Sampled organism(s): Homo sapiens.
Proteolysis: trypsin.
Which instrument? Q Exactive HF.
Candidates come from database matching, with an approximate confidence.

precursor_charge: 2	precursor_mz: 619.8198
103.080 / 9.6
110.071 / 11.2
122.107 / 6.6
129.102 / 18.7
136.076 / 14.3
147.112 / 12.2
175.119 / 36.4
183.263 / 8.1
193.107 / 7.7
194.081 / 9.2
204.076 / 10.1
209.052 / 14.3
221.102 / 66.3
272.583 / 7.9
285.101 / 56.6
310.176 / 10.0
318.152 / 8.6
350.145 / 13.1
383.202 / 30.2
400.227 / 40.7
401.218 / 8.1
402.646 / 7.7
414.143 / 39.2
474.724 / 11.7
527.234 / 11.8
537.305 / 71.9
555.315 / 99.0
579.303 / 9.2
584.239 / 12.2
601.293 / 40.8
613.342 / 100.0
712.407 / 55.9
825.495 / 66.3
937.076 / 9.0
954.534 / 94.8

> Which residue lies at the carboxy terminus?
Arginine, written R.

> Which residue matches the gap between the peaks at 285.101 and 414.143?
It works out to 129.042, which fits glutamate (E) (residue mass 129.043).

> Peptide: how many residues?
Its length is 11 residues.

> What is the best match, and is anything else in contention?
M[Oxidation]HELVGGVPQR
Estimated confidence: confident

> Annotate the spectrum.
110.071 imm. H, 175.119 y1, 221.102 b2-CH4SO, 285.101 b2, 350.145 b3-CH4SO, 383.202 y3-NH3, 400.227 y3, 414.143 b3, 527.234 b4, 537.305 y10-H2O++, 613.342 y6, 712.407 y7, 825.495 y8, 954.534 y9

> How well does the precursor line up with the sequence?
Compared with the calculated m/z (619.8191), the error amounts to +1.1 ppm.

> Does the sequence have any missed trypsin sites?
No, none.